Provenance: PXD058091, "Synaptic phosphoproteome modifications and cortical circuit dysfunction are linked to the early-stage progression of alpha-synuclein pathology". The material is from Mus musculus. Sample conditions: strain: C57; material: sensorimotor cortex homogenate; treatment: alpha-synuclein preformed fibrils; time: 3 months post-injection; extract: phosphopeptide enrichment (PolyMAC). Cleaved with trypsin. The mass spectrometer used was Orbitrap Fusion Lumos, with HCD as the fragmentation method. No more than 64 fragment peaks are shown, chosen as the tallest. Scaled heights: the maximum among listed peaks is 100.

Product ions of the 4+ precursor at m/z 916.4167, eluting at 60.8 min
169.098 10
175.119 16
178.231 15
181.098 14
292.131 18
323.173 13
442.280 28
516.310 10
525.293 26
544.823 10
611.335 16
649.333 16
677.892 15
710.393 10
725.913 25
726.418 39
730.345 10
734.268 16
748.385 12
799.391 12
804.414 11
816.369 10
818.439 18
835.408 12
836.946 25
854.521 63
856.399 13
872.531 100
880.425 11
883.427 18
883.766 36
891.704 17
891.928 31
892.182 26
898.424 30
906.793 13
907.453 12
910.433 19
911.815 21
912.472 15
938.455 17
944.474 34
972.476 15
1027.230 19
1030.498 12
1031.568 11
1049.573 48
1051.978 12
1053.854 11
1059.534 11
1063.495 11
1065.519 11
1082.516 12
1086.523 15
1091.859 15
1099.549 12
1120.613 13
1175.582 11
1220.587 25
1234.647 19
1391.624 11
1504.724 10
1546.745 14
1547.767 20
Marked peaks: y9+ 1049.573, y25+++ 944.474, parent-H3PO4++++ 891.928, parent-H3PO4++++ iso1 892.182, y9++ 525.293, y15++ 836.946, y11+ 1234.647, b2+ 292.131, y5+ 611.335, b6-H3PO4+ 734.268, y1+ 175.119, y10+ 1120.613, y9-H2O+ 1031.568, y6+ 710.393
Likeliest peptide: YQDEDT(ph)PPLEHS(ph)PAHLPNQVNAPELVHVAER (90%)
Modifications: phosphorylation on T6 and phosphorylation on S12
Monoisotopic mass: 3661.6240 Da
Precursor mass error: +3.7 ppm
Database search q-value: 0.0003
Protein match: Discs large MAGUK scaffold protein 4 (Dlg4, E9Q3Z8)
Protein positions: 14-44
Organism: Mus musculus
Neutral mass: 3661.638 Da